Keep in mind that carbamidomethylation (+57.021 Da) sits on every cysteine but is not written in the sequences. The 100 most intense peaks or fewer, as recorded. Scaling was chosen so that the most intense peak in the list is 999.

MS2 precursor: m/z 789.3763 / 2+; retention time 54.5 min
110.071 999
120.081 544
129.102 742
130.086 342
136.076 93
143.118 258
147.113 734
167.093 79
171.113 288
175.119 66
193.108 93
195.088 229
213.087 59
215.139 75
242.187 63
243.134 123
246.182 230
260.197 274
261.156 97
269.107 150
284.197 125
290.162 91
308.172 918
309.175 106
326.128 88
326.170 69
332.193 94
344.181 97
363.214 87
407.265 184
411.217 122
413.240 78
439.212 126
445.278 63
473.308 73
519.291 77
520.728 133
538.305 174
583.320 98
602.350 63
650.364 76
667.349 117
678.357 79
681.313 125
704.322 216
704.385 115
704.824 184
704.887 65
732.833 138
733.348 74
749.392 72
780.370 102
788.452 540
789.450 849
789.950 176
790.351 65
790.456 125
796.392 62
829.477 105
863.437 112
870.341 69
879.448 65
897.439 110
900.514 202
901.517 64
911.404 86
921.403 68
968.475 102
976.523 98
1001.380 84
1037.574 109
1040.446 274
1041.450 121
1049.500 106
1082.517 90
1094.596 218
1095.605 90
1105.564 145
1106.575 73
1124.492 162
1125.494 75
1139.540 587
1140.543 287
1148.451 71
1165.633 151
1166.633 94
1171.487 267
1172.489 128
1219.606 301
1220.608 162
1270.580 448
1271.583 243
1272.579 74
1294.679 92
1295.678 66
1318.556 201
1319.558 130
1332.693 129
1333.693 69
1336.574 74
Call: IGHMGNATEEMFIK (99%)
Molecular formula: C68H108N18O21S2 | Monoisotopic mass: 1576.7378 Da | Error: +0.2 ppm | Intensity explained: 60% | Order taken from the database: none
Ions assigned: 110.071 = immonium H; 120.081 = immonium F; 129.102 = y1-18; 130.086 = y1-17; 143.118 = a2; 147.113 = y1; 167.093 = int GH-28; 171.113 = b2; 195.088 = int GH; 242.187 = y2-18; 260.197 = y2; 269.107 = int HM; 290.162 = b3-18; 308.172 = b3; 309.175 = b3 13C; 326.128 = int GHM; 407.265 = y3; 411.217 = a4; 439.212 = b4; 520.728 = b10^2; 538.305 = y4; 667.349 = y5; 681.313 = b7; 704.322 = y12^2; 704.824 = y12^2 13C; 732.833 = y13^2; 780.370 = precursor-18^2; 796.392 = y6; 897.439 = y7; 911.404 = b9; 968.475 = y8; 1040.446 = b10; 1041.450 = b10 13C; 1082.517 = y9; 1139.540 = y10; 1140.543 = y10 13C; 1171.487 = b11; 1172.489 = b11 13C; 1270.580 = y11; 1271.583 = y11 13C; 1272.579 = y11 13C2; 1318.556 = b12; 1319.558 = b12 13C
Likely co-fragmented peptide: AVLEAGHANIENIVK [z=2] - 246.182 = y2; 284.197 = b3; 413.240 = b4; 473.308 = y4; 602.350 = y5; 678.357 = b7; 749.392 = b8; 829.477 = y7; 863.437 = b9; 900.514 = y8; 976.523 = b10; 1037.574 = y9; 1094.596 = y10; 1105.564 = b11; 1165.633 = y11; 1219.606 = b12; 1294.679 = y12; 1332.693 = b13

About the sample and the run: Proteolytic enzyme: trypsin. Fragment spectra were generated by HCD and measured on Orbitrap Exploris 480.